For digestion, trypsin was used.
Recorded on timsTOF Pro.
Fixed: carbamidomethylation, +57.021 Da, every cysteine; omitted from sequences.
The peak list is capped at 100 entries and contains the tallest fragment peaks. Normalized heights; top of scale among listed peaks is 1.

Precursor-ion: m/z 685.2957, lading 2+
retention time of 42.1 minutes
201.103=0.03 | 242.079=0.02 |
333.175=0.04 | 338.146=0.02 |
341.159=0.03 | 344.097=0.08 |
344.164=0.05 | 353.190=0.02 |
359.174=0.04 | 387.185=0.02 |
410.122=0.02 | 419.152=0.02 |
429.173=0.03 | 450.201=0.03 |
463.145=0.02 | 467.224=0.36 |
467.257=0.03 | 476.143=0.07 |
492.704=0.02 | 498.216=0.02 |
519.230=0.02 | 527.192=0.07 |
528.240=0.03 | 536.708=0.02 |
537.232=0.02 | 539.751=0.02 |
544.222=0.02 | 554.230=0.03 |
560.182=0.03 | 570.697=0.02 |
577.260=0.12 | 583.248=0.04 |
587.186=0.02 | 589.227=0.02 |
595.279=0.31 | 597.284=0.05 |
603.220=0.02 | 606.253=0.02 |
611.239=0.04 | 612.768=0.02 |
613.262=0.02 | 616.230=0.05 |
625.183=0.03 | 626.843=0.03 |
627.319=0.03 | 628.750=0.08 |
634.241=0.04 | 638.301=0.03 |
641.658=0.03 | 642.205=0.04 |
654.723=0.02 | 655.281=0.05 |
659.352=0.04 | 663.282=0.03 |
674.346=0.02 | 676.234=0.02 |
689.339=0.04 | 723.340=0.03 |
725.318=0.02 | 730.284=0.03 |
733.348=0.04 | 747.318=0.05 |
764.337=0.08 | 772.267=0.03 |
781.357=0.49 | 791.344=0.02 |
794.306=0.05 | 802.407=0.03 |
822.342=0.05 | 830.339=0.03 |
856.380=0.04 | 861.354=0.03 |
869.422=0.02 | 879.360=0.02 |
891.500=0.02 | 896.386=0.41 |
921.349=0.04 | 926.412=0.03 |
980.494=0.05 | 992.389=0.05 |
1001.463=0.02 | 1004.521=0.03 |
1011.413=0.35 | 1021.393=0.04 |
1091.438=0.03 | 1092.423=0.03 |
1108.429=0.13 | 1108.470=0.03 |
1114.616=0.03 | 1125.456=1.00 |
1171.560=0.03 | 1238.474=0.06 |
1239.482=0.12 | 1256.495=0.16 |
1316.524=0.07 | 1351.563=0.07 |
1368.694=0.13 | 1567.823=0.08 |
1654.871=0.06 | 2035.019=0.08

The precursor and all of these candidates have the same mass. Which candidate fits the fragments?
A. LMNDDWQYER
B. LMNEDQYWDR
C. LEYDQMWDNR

Option A. b and y ions with a match: 10 for A, 5 for B and 2 for C.

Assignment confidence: confident, 99%
Ions assigned:
  359.174 b3
  450.201 y3-NH3
  467.224 y3
  476.143 internal-MNDD
  554.230 y8-H2O^2
  589.227 b5
  595.279 y4
  628.750 y9^2
  764.337 y5-NH3
  781.357 y5
  879.360 y6-NH3
  896.386 y6
  1011.413 y7
  1108.429 y8-NH3
  1125.456 y8
  1238.474 y9-H2O
  1256.495 y9